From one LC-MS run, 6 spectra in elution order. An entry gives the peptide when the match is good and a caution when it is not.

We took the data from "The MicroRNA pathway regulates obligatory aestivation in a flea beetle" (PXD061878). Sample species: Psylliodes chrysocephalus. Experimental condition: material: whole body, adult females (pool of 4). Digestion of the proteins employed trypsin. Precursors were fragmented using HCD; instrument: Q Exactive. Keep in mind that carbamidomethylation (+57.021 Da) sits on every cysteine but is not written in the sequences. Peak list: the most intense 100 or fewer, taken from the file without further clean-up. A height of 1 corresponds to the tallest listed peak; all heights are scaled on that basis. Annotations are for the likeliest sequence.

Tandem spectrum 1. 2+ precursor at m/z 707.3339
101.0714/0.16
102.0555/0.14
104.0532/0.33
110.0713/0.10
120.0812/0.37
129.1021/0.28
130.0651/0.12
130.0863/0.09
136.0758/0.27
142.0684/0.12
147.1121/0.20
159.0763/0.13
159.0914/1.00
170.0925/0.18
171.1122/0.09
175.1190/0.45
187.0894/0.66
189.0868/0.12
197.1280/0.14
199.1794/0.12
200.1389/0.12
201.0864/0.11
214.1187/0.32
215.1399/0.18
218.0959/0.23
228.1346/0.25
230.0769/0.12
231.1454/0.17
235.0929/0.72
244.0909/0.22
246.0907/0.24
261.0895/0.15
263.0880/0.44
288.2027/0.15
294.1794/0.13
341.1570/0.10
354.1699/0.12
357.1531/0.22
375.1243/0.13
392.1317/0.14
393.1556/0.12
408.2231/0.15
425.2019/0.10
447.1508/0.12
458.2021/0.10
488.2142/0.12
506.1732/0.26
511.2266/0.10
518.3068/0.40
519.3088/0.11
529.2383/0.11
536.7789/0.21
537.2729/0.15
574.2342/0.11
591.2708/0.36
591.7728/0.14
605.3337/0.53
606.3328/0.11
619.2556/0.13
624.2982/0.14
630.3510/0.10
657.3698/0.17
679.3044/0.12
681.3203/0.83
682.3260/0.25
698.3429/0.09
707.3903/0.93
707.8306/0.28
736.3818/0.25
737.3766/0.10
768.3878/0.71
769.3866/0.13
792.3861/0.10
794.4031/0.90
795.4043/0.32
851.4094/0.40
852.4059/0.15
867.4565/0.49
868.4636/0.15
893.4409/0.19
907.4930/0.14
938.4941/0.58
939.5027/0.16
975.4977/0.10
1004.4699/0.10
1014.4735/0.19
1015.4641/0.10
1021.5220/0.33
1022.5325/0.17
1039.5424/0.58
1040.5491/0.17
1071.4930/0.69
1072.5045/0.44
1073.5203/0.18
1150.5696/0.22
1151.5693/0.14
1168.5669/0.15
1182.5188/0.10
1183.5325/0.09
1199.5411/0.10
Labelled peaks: 101.0714 = immonium Q | 104.0532 = immonium M | 120.0812 = immonium F | 136.0758 = immonium Y | 175.1190 = y(1) | 214.1187 = b(3) | 518.3068 = y(4) | 519.3088 = y(4) iso1 | 591.2708 = y(10)-H2O(2+) | 591.7728 = y(10)-H2O(2+) iso1 | 736.3818 = y(6) | 851.4094 = y(7) | 852.4059 = y(7) iso1 | 1014.4735 = y(8) | 1071.4930 = y(9) | 1072.5045 = y(9) iso1 | 1182.5188 = y(10)-NH3 | 1183.5325 = y(10)-NH3 iso1 | 1199.5411 = y(10)
Top candidate: GGVQGYDMSPFVR via the M+1 peak
Probability correct: 99%
Likely interfering peptide: MMENIIGSENFK/2 at m/z 706.83, with 147.1121 = y(1) | 263.0880 = b(2) | 294.1794 = y(2) | 392.1317 = b(3) | 408.2231 = y(3) | 506.1732 = b(4) | 619.2556 = b(5) | 624.2982 = y(5) | 681.3203 = y(6) | 794.4031 = y(7) | 907.4930 = y(8) | 1150.5696 = y(10)

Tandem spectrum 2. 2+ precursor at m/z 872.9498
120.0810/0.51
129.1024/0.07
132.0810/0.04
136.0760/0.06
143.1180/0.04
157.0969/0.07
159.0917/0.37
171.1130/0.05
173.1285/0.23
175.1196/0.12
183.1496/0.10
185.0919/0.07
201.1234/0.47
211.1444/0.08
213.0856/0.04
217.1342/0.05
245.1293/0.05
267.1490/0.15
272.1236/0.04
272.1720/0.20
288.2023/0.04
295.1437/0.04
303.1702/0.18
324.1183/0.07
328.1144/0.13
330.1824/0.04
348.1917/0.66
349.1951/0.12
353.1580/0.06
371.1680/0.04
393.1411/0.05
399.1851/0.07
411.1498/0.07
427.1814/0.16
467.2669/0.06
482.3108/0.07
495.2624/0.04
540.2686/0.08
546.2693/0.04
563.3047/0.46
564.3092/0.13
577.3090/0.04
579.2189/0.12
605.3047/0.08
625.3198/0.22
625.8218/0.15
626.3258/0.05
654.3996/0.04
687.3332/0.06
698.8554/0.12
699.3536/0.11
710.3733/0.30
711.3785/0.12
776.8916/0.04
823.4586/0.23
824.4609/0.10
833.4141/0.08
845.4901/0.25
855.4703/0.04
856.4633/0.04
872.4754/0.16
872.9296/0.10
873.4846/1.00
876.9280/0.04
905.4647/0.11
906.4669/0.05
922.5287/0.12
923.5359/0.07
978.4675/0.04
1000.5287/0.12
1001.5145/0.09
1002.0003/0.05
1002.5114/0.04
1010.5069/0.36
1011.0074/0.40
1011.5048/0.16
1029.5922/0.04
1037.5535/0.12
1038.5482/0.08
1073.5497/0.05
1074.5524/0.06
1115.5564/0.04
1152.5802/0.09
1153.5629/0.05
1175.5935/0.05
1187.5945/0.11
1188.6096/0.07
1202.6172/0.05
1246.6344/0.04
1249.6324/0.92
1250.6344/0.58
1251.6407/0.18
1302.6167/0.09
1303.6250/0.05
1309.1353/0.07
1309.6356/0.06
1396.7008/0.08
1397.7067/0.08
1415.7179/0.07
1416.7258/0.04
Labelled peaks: 120.0810 = immonium F | 173.1285 = a(2) | 175.1196 = y(1) | 185.0919 = int(PD-CO) | 201.1234 = b(2) | 213.0856 = int(PD) | 217.1342 = int(FP-CO) | 245.1293 = int(FP) | 267.1490 = int(FF-CO) | 272.1720 = y(2) | 295.1437 = int(FF) | 328.1144 = int(PDD) | 330.1824 = b(3)-H2O | 348.1917 = b(3) | 349.1951 = b(3) iso1 | 427.1814 = int(PDDV) | 467.2669 = a(4) | 495.2624 = b(4) | 540.2686 = int(PDDVI) | 563.3047 = y(5) | 564.3092 = y(5) iso1 | 625.3198 = y(11)(2+) | 625.8218 = y(11)(2+) iso1 | 626.3258 = y(11)(2+) iso2 | 687.3332 = int(PDDVIF) | 698.8554 = y(12)(2+) | 699.3536 = y(12)(2+) iso1 | 710.3733 = y(6) | 711.3785 = y(6) iso1 | 823.4586 = y(7) | 824.4609 = y(7) iso1 | 922.5287 = y(8) | 923.5359 = y(8) iso1 | 1037.5535 = y(9) | 1038.5482 = y(9) iso1 | 1152.5802 = y(10) | 1249.6324 = y(11) | 1250.6344 = y(11) iso1 | 1251.6407 = y(11) iso2 | 1396.7008 = y(12) | 1397.7067 = y(12) iso1
Top candidate: SLFFPDDVIFPGHPR via the M+1 peak
Probability correct: 99%

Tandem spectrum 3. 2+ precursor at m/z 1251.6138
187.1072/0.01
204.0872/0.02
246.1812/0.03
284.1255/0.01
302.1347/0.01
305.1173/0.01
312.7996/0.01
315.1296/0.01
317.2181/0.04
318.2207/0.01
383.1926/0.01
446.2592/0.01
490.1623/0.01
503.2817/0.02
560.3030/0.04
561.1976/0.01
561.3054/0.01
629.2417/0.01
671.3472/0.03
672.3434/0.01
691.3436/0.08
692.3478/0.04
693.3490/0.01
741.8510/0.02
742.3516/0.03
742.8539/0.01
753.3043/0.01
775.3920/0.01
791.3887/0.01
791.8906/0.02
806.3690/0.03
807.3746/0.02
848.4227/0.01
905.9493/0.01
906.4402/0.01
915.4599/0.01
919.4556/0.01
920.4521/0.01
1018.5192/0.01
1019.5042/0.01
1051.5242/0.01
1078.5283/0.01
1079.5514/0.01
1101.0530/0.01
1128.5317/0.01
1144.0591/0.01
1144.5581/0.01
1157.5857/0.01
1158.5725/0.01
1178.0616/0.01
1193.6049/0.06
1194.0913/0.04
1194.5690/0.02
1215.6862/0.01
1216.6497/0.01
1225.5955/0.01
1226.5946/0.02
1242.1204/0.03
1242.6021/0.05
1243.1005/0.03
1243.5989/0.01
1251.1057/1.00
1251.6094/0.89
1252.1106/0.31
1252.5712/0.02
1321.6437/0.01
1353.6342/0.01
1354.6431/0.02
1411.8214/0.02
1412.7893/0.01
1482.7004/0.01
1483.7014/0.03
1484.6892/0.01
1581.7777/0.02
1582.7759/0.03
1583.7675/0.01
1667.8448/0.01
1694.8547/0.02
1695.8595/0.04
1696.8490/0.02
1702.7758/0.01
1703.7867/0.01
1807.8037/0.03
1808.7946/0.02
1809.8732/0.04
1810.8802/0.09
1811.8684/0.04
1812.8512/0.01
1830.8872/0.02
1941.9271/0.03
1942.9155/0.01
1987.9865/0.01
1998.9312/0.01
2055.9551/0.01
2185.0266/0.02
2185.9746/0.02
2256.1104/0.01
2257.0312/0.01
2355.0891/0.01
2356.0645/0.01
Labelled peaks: 187.1072 = a(2) | 246.1812 = y(2) | 284.1255 = b(3)-H2O | 302.1347 = b(3) | 315.1296 = int(GGEA) | 317.2181 = y(3) | 318.2207 = y(3) iso1 | 383.1926 = b(4)-H2O | 446.2592 = y(4) | 503.2817 = y(5) | 560.3030 = y(6) | 561.3054 = y(6) iso1 | 671.3472 = b(7) | 691.3436 = y(7) | 692.3478 = y(7) iso1 | 693.3490 = y(7) iso2 | 742.3516 = b(13)(2+) | 742.8539 = b(13)(2+) iso1 | 791.8906 = b(14)(2+) | 806.3690 = y(8) | 807.3746 = y(8) iso1 | 848.4227 = b(15)(2+) | 905.9493 = b(16)(2+) | 915.4599 = b(9) | 919.4556 = y(9) | 920.4521 = y(9) iso1 | 1018.5192 = y(10) | 1078.5283 = b(10) | 1128.5317 = b(21)(2+) | 1144.0591 = y(21)(2+) | 1144.5581 = y(21)(2+) iso1 | 1178.0616 = b(22)(2+) | 1193.6049 = y(22)(2+) | 1225.5955 = b(11) | 1226.5946 = b(11) iso1 | 1242.1204 = p-H2O(2+) | 1242.6021 = p-NH3(2+) | 1243.1005 = p-NH3(2+) iso1 | 1243.5989 = p-NH3(2+) iso2 | 1251.1057 = p(2+) | 1251.6094 = p(2+) iso1 | 1252.1106 = p(2+) iso2 | 1354.6431 = b(12) | 1483.7014 = b(13) | 1582.7759 = b(14) | 1583.7675 = b(14) iso1 | 1667.8448 = a(15) | 1695.8595 = b(15) | 1696.8490 = b(15) iso1 | 1810.8802 = b(16) | 1811.8684 = b(16) iso1 | 1830.8872 = y(16) | 1941.9271 = b(17) | 1942.9155 = b(17) iso1 | 1998.9312 = b(18) | 2055.9551 = b(19) | 2185.0266 = b(20) | 2355.0891 = b(22)
Top candidate: DVSVGGRPFYFQ(deam)EVIDMGGEAVK via the M+1 peak
Probability correct: 90%

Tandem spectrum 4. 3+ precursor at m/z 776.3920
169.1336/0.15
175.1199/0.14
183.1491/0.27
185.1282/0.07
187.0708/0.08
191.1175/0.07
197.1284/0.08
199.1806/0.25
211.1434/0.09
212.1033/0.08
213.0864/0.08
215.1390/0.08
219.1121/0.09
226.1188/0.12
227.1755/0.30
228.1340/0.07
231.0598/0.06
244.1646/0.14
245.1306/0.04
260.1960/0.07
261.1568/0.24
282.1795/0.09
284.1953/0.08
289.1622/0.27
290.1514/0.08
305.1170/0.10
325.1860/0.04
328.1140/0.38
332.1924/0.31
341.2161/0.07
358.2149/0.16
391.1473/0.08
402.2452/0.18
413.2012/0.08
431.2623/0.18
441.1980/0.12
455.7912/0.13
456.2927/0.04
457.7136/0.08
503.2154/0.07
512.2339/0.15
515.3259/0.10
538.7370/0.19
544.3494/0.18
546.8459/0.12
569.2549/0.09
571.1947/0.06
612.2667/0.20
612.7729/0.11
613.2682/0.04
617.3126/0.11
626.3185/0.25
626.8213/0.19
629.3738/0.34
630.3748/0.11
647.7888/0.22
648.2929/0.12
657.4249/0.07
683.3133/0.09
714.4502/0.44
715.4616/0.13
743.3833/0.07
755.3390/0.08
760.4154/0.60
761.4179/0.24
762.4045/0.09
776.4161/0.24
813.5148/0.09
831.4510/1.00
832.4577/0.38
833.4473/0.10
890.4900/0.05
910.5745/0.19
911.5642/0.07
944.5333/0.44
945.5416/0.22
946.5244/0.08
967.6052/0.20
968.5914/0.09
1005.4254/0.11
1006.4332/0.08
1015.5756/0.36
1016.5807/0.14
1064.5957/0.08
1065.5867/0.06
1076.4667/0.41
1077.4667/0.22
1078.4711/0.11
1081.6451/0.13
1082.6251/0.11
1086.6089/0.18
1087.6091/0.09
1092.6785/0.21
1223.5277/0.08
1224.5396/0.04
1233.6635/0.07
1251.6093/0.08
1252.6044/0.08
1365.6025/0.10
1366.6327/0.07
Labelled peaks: 175.1199 = y(1) | 199.1806 = a(2) | 227.1755 = b(2) | 289.1622 = y(2) | 290.1514 = int(AFA) | 341.2161 = int(NLL) | 358.2149 = b(3) | 402.2452 = y(3) | 515.3259 = y(4) | 629.3738 = y(5) | 630.3748 = y(5) iso1 | 743.3833 = y(6)-NH3 | 760.4154 = y(6) | 761.4179 = y(6) iso1 | 831.4510 = y(7) | 832.4577 = y(7) iso1 | 944.5333 = y(8) | 945.5416 = y(8) iso1 | 1015.5756 = y(9) | 1016.5807 = y(9) iso1 | 1086.6089 = y(10) | 1087.6091 = y(10) iso1 | 1233.6635 = y(11)
Top candidate: IIMM(ox)QGGGCGAFAAIAMNLLNR via the M+2 peak
Probability correct: 85%
Likely interfering peptide: DDPIAGWNDNFNGPVGLLVAGGK/3 at m/z 776.05, with 231.0598 = b(2) | 261.1568 = y(3) | 328.1140 = b(3) | 332.1924 = y(4) | 431.2623 = y(5) | 441.1980 = b(4) | 512.2339 = b(5) | 544.3494 = y(6) | 569.2549 = b(6) | 657.4249 = y(7) | 714.4502 = y(8) | 755.3390 = b(7) | 813.5148 = y(9) | 910.5745 = y(10)

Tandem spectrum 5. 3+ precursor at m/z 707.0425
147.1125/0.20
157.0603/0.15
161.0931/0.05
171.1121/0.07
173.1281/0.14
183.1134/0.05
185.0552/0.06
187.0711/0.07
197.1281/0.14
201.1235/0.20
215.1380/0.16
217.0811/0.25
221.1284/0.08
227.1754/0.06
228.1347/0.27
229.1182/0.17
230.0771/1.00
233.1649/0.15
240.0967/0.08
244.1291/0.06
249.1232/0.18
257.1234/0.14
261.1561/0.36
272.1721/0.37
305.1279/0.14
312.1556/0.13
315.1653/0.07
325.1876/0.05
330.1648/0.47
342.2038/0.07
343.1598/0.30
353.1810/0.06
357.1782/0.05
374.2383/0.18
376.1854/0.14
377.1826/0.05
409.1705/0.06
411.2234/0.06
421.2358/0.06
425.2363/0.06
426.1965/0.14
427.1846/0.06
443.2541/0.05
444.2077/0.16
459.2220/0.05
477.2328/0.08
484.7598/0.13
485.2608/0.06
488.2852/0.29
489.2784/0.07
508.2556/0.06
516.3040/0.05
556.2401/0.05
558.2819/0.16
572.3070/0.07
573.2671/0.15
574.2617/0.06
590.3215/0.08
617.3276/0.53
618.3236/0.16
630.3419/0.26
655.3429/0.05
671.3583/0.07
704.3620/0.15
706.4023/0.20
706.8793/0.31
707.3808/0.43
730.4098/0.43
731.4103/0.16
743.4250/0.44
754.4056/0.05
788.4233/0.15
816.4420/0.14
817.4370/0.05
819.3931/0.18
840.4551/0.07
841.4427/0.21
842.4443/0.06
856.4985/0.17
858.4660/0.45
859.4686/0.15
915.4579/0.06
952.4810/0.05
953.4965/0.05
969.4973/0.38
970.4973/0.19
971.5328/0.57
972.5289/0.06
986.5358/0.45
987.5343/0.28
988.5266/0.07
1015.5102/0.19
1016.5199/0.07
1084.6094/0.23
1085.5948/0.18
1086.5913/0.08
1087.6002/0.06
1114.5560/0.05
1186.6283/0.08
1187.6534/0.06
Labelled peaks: 147.1125 = y(1) | 173.1281 = int(TV-CO) | 183.1134 = int(TV-H2O) | 197.1281 = int(LT-H2O) | 201.1235 = int(TV) | 215.1380 = int(LT) | 221.1284 = int(TF-CO) | 228.1347 = int(VQ) | 229.1182 = int(N(deam)L) | 230.0771 = b(2) | 244.1291 = y(2)-NH3 | 249.1232 = int(TF) | 257.1234 = int(QQ) | 261.1561 = y(2) | 312.1556 = int(N(deam)LT-H2O) | 315.1653 = a(3) | 330.1648 = int(N(deam)LT) | 342.2038 = int(LDL) | 343.1598 = b(3) | 357.1782 = int(IEN) | 374.2383 = y(3) | 376.1854 = int(FLD) | 426.1965 = b(4)-H2O | 427.1846 = b(4)-NH3 | 444.2077 = b(4) | 477.2328 = int(N(deam)LTF) | 484.7598 = y(8)-H2O(2+) | 485.2608 = y(8)-H2O(2+) iso1 | 488.2852 = y(4) | 573.2671 = b(5)-H2O | 617.3276 = y(5) | 704.3620 = b(6) | 730.4098 = y(6) | 731.4103 = y(6) iso1 | 819.3931 = b(7) | 840.4551 = y(7)-H2O | 841.4427 = y(7)-NH3 | 842.4443 = y(7)-NH3 iso1 | 858.4660 = y(7) | 859.4686 = y(7) iso1 | 915.4579 = b(8)-NH3 | 969.4973 = y(8)-NH3 | 970.4973 = y(8)-NH3 iso1 | 986.5358 = y(8) | 987.5343 = y(8) iso1 | 1015.5102 = b(9)-H2O | 1016.5199 = b(9)-H2O iso1 | 1085.5948 = y(9) | 1086.5913 = y(9) iso1 | 1087.6002 = y(9) iso2 | 1186.6283 = y(10)
Top candidate: NN(deam)LTFLDLTVQQIENLNK via the M+1 peak
Probability correct: 55%
Could also be: N(deam)NLTFLDLTVQQIENLNK via the M+1 peak (prob. 35%)

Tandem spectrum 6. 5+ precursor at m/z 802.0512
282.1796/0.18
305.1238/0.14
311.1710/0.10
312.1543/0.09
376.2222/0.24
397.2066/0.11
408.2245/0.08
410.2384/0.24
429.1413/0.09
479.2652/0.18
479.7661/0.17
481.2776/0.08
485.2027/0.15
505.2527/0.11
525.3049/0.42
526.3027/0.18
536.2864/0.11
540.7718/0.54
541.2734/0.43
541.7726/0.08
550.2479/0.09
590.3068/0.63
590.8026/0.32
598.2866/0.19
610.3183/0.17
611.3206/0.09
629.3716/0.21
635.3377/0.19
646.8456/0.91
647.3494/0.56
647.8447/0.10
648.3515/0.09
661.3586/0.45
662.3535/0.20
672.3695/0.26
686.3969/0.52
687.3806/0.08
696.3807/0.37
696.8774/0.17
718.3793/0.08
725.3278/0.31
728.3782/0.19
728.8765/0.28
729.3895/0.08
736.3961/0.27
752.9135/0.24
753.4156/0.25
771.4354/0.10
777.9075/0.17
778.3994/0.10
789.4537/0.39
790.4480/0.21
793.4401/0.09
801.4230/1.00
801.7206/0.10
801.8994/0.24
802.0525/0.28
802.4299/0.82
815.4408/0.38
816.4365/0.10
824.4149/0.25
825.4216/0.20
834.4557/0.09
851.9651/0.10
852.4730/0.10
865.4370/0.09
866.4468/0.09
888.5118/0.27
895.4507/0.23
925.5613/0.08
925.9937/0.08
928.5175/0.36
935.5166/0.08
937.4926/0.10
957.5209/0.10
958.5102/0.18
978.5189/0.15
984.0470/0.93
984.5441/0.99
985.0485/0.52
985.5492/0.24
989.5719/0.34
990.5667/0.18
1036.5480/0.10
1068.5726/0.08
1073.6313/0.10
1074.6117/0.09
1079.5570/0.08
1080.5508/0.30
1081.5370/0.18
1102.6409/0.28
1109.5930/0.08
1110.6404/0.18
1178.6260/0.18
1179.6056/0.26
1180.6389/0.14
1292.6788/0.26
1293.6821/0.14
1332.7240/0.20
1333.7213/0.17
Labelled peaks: 282.1796 = int(PAL) | 311.1710 = int(PNV) | 376.2222 = int(VLY) | 397.2066 = int(PLGE) | 408.2245 = int(PPNV) | 410.2384 = int(PALQ) | 481.2776 = int(PALQA) | 610.3183 = int(PALQAE) | 611.3206 = int(PALQAE) iso1 | 661.3586 = y(6) | 771.4354 = y(7)-H2O | 789.4537 = y(7) | 888.5118 = y(8) | 935.5166 = y(17)(2+) | 937.4926 = b(9) | 984.0470 = y(18)(2+) | 984.5441 = y(18)(2+) iso1 | 985.0485 = y(18)(2+) iso2 | 985.5492 = y(18)(2+) iso3 | 989.5719 = y(9) | 990.5667 = y(9) iso1 | 1036.5480 = b(10) | 1102.6409 = y(10) | 1292.6788 = b(13) | 1293.6821 = b(13) iso1 | 1332.7240 = y(12) | 1333.7213 = y(12) iso1
Top candidate: IVPALQAEDVANAVLYVLGTPPNVQVTELTVKPLGEFV via the M+2 peak
Probability correct: 90%